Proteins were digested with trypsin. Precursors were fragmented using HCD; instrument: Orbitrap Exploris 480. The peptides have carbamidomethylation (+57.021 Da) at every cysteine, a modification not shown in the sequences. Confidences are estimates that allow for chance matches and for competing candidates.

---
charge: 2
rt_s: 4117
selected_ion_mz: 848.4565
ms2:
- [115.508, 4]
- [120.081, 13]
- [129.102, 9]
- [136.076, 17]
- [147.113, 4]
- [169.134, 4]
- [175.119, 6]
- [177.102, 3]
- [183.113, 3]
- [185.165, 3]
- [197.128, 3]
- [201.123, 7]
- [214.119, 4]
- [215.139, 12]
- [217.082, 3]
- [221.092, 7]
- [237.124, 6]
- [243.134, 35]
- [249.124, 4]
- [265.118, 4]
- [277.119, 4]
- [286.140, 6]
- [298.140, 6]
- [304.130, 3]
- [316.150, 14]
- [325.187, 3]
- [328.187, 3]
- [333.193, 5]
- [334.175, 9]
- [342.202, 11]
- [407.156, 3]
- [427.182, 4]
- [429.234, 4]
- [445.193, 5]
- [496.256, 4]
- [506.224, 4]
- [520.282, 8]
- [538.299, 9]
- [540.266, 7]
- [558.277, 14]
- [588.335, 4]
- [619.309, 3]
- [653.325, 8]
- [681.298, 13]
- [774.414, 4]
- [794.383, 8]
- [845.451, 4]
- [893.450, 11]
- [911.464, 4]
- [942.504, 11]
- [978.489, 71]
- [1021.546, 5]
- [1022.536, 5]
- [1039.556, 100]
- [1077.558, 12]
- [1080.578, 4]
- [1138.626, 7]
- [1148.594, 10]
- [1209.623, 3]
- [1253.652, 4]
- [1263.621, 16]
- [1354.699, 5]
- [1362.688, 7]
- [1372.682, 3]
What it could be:
1. LEVTDVPPAWNDIVK [0.90]
Modified residues: none | Molecular formula: C78H122N18O24 | Calculated mass: 1694.8879 Da | Mass error: +6.2 ppm | Explained intensity: 48% | Bond coverage: 10 of 14 | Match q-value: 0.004 | Neutral mass: 1694.898 Da | Peptide ends: one end was not made by the enzyme
Identified fragments: 147.11: y1 +K, 588.34: y5, 774.41: y6 +W, 845.45: y7 +A, 942.50: y8 +P, 1039.56: y9 +P, 520.28: y9(2+), 1138.63: y10 +V, 1253.65: y11 +D, 1354.70: y12 +T, 243.13: b2 +LE, 342.20: b3 +V, 558.28: b5 +TD, 129.10: y1-H2O, 1021.55: y9-H2O, 1022.54: y9-NH3, 540.27: b5-H2O, 215.14: a2, 298.14: int VTD-H2O, 316.15: int VTD, 328.19: int DIV, 445.19: int EVTD, 681.30: int PPAWND